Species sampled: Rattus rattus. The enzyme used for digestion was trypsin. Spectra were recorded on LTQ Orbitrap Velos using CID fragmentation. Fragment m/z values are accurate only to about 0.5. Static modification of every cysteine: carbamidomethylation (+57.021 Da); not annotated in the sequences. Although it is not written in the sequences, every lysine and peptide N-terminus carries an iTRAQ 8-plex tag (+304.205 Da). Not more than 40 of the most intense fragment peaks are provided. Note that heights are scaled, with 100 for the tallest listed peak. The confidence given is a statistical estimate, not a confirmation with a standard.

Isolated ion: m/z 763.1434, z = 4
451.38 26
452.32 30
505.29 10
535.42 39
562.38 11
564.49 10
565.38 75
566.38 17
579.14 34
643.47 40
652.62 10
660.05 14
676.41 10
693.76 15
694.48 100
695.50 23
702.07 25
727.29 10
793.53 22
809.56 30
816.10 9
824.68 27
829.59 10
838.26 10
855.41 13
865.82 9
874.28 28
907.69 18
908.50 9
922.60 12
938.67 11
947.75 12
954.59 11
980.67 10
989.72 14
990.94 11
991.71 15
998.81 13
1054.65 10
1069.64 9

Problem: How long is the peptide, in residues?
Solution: 20 residues long.

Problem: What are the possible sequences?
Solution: FLPM[+15.9949]LM[+15.9949]SFVVDDYTFNVDQK, confident

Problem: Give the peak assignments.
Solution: y1 451.38; y3 694.48; y4 793.53; y5 907.69; y6 1054.65; y8++ 660.05; y11++ 824.68; y12++ 874.28; y13++ 947.75; b1 452.32; b2 565.38; b5 922.60; b6 1069.64; b6++ 535.42; b14++ 998.81; y2-NH3 562.38; y3-H2O 676.41; b14-H2O++ 989.72; b2 13C 566.38; y3 13C 695.50; y5 13C 908.50

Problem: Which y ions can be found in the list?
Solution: y1, y3, y4, y5, y6, y8, y11, y12 and y13.

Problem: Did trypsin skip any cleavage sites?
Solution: No.